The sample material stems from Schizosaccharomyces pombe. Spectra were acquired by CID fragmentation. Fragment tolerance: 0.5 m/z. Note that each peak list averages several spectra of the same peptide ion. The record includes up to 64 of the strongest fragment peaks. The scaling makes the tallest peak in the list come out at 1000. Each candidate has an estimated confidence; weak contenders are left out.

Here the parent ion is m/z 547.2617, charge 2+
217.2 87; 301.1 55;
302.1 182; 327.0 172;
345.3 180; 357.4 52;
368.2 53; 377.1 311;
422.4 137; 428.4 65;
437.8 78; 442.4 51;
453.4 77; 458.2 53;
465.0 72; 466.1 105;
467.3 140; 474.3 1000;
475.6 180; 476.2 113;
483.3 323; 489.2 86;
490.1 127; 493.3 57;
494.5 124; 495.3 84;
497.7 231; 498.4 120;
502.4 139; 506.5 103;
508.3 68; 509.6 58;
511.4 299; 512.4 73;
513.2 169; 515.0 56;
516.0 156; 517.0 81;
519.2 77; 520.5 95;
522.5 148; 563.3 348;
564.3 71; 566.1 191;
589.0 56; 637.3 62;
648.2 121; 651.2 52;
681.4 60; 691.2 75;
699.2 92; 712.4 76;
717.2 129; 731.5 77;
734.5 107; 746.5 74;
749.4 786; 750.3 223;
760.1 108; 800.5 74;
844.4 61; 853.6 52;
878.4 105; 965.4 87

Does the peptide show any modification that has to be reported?
Nope.

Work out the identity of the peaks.
* 327.0 = b4-18
* 345.3 = b4
* 377.1 = y3
* 458.2 = y4-18
* 474.3 = y8-18(2+)
* 476.2 = y4
* 483.3 = y8(2+)
* 513.2 = b5-18
* 563.3 = y5
* 564.3 = y5 iso1
* 699.2 = b7-18
* 717.2 = b7
* 749.4 = y6
* 750.3 = y6 iso1
* 800.5 = b8-18
* 878.4 = y7
* 965.4 = y8

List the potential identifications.
GASEWSVTEK
How sure: near certain, 99%
Also possible: none